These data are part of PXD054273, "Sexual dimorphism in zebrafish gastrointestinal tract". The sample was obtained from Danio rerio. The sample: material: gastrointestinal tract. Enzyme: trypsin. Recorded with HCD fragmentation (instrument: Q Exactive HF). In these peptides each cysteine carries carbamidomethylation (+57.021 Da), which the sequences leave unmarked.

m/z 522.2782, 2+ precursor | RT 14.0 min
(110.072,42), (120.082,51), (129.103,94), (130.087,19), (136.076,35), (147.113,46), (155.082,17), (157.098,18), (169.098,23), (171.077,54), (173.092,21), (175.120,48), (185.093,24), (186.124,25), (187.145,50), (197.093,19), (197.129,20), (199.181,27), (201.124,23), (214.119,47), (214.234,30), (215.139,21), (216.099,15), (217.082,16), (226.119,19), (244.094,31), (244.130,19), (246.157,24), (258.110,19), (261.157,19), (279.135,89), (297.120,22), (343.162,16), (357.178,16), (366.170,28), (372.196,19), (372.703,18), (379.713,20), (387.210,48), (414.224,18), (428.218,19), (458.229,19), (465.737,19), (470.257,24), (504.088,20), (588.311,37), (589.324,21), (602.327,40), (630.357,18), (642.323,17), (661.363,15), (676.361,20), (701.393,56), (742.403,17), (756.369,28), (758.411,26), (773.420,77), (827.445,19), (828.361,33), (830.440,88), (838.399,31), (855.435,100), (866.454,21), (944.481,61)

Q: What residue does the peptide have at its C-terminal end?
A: Residue: alanine (A).

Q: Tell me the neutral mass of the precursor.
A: 1042.542 Da, found by subtracting 1.00728 from the m/z and multiplying the difference by 2.

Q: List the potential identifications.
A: VNEIRDQVA (confidence 0.99)

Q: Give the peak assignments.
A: b7 855.44, y7 830.44, y8 944.48, y6 701.39, b2 214.12, y5 588.31, a2 186.12, b2-NH3 197.09, a7 827.45, b7++ 428.22, internal NEI 357.18, b3 343.16

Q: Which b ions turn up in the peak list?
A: b2, b3 and b7.

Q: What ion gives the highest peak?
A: Peak m/z 855.435 -> b7: the first 7 residues (VNEIRDQ), charge 1+.

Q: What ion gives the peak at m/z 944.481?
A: The ion y8 accounts for m/z 944.481: the last 8 residues (NEIRDQVA), charge 1+.